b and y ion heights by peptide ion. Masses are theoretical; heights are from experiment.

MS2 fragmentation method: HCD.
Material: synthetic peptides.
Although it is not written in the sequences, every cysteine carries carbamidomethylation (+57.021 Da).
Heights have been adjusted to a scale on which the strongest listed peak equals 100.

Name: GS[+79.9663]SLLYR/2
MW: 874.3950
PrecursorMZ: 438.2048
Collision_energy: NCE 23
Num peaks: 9
175.119 12 y1
225.027 4 b2
282.679 3 y4 2+
326.195 2 y5 2+
338.182 49 y2
425.143 1 b4
451.266 100 y3
564.350 48 y4
651.382 17 y5

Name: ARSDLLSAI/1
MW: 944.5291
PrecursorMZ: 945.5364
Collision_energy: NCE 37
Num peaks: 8
203.139 5 y2
228.146 12 b2
315.178 9 b3
430.204 100 b4
543.289 13 b5
656.373 9 b6
743.405 10 b7
814.442 14 b8

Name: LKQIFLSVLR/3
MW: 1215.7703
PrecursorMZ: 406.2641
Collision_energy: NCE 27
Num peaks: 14
175.119 9 y1
237.655 2 y4 2+
242.186 3 b2
288.203 18 y2
294.197 2 y5 2+
370.245 8 b3
387.271 17 y3
474.303 100 y4
483.329 11 b4
552.350 3 y9 2+
587.388 38 y5
630.397 19 b5
734.456 4 y6
743.481 2 b6

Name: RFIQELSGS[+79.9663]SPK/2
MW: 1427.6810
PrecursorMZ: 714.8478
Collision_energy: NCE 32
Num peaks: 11
147.113 23 y1
244.166 100 y2
331.198 22 y3
394.227 4 b6 2+
417.261 5 b3
437.743 4 b7 2+
545.319 7 b4
674.362 29 b5
787.446 30 b6
874.478 21 b7
931.500 12 b8

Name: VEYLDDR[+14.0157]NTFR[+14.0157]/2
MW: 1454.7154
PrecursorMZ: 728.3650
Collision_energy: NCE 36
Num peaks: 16
189.135 49 y1
229.118 65 b2
336.203 6 y2
361.209 79 y5 2+
392.182 23 b3
418.722 100 y6 2+
437.251 6 y3
476.236 6 y7 2+
532.778 3 y8 2+
551.294 19 y4
614.309 34 y9 2+
678.831 3 y10 2+
905.436 1 b7
1019.479 1 b8
1120.527 5 b9
1267.595 6 b10

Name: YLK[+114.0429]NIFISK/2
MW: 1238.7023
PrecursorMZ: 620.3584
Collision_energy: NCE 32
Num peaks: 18
147.113 24 y1
234.145 100 y2
277.155 18 b2
347.229 31 y3
447.248 1 b6 2+
482.285 18 y7 2+
494.297 44 y4
519.293 32 b3
538.827 31 y8 2+
607.381 16 y5
633.336 5 b4
721.424 49 y6
746.420 12 b5
893.488 10 b6
963.562 60 y7
1006.572 4 b7
1076.646 10 y8
1093.604 1 b8